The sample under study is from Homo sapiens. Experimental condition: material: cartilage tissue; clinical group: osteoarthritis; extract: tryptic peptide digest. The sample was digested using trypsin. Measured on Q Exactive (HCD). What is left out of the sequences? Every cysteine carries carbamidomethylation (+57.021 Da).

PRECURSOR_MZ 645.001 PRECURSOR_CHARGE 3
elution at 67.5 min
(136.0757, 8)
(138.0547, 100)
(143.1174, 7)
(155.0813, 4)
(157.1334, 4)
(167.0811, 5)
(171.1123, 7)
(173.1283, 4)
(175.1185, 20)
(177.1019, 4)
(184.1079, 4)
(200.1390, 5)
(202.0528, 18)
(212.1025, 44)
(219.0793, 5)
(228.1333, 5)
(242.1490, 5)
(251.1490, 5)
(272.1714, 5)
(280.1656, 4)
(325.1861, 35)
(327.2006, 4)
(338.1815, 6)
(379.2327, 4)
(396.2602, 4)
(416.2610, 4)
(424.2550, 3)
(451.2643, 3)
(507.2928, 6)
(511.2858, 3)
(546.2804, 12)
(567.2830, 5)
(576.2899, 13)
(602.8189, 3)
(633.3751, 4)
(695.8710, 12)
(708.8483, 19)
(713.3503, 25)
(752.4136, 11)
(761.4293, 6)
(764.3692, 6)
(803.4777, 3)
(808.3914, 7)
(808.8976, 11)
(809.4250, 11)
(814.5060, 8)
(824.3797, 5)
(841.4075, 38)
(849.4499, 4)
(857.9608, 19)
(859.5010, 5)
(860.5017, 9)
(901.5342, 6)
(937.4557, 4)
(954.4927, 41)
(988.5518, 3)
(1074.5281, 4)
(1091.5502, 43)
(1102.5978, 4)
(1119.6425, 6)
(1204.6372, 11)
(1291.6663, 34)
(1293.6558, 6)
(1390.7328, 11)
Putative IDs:
1) AM[+15.9949]PNLVSLHLQHCQIR | 99%
Molecular formula: C82H137N27O23S2
Calculated mass: 1931.9822 Da
Backbone bonds with an ion: 12 of 15
Source protein: Chondroadherin (CHAD, O15335)
Location: 73-88
Organism: Homo sapiens
Order not shown by the fragments: A1-M2, P3-N4, Q14-I15
What each peak is: 212.1025 int(PN), 1091.5502 y8, 954.4927 y7, 841.4075 y6, 325.1861 int(PNL), 1291.6663 y10, 713.3503 y5, 175.1185 y1, 857.9608 y14++, 576.2899 y4, 546.2804 y8++, 695.8710 y11++, 1204.6372 y9, 1390.7328 y11, 752.4136 y12++, 338.1815 int(SLH), 242.1490 int(LQ), 824.3797 y6-NH3, 200.1390 int(NL-CO), 219.0793 b2, 251.1490 int(LH), 228.1333 int(NL), 849.4499 y14-NH3++, 416.2610 y3, 327.2006 int(NLV), 155.0813 b2-CH4SO, 1074.5281 y8-NH3, 184.1079 int(PN-CO), 602.8189 y9++, 451.2643 int(SLHL), 424.2550 int(PNLV), 511.2858 int(PNLVS)